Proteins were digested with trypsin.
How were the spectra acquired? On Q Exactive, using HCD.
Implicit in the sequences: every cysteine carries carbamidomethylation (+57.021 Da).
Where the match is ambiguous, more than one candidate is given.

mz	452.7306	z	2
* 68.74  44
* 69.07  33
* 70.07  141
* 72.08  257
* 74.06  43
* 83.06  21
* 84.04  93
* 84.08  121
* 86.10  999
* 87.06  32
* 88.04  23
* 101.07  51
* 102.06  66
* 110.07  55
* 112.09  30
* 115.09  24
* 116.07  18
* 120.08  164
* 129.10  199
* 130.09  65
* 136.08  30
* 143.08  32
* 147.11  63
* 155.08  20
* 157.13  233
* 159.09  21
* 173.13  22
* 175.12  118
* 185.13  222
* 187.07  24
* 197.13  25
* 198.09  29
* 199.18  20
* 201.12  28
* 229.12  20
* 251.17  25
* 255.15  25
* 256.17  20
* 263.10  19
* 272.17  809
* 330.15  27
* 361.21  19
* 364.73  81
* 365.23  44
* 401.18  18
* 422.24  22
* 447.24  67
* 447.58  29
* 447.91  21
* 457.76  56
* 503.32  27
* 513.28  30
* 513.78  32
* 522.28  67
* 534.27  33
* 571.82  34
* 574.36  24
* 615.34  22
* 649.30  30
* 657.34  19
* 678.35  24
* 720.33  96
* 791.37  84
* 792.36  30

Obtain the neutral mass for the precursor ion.
The expression (m/z − 1.00728) × 2 evaluates to 903.447 Da.

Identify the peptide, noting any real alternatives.
- IAADFDPR [confident]

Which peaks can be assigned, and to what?
mz,ion
70.07,imm P
86.10,imm L/I
88.04,imm D
112.09,imm R-NH3
115.09,int AA-CO
120.08,imm F
143.08,int AA
157.13,a2
175.12,y1
185.13,b2
187.07,int AD
255.15,y2-NH3
256.17,b3
263.10,int DF
272.17,y2
534.27,y4
649.30,y5
720.33,y6
791.37,y7

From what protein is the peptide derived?
Immunoglobulin superfamily containing leucine-rich repeat protein 2 (ISLR2, Q6UXK2, Homo sapiens), residues 641 to 648 (shared; other genes: 1).